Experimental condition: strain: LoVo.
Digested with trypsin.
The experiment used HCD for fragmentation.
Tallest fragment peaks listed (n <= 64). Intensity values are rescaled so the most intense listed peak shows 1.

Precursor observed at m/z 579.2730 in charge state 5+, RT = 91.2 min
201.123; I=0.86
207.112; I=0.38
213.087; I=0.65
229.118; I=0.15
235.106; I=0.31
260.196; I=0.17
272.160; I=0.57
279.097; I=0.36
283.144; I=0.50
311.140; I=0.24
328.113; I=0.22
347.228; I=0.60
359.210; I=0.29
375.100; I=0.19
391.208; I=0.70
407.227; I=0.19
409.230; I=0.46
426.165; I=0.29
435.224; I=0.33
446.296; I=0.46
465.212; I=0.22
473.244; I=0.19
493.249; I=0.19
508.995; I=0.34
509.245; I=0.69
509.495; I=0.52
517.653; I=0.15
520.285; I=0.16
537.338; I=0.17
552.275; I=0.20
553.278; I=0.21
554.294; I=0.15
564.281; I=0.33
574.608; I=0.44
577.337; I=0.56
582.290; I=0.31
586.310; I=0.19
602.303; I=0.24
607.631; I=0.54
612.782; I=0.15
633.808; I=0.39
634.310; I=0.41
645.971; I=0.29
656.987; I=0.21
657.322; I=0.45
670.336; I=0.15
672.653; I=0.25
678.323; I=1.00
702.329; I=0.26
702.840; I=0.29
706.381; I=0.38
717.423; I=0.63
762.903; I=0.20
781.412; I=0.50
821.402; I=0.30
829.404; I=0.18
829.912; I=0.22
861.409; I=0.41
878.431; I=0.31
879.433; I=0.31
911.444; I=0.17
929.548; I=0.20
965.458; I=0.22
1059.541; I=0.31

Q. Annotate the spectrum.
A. 409.23 is y3; 781.41 is y6; 391.21 is y6(2+); 552.28 is y10(2+); 633.81 is y11(2+); 861.41 is y15(2+); 574.61 is y15(3+); 607.63 is y16(3+); 645.97 is y17(3+); 678.32 is y18(3+); 201.12 is b2; 272.16 is b3; 435.22 is b4; 582.29 is b5; 359.21 is y6-64(2+); 829.40 is y15-64(2+); 564.28 is b5-18; 407.23 is a4; 554.29 is a5; 328.11 is internal-DPD; 426.17 is internal-FYD; 634.31 is y11(2+)+i; 829.91 is y15-64(2+)+i

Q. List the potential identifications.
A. TVAYFYDPDVGNFHYGAGHPM(ox)KPHR, very high

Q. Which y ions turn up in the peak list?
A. y3, y6, y10, y11, y15, y16, y17 and y18.

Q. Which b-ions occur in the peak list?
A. b2, b3, b4 and b5.

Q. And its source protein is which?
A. Histone deacetylase 3 (HDAC3, O15379), residues 4 to 28.

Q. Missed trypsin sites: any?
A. No missed sites.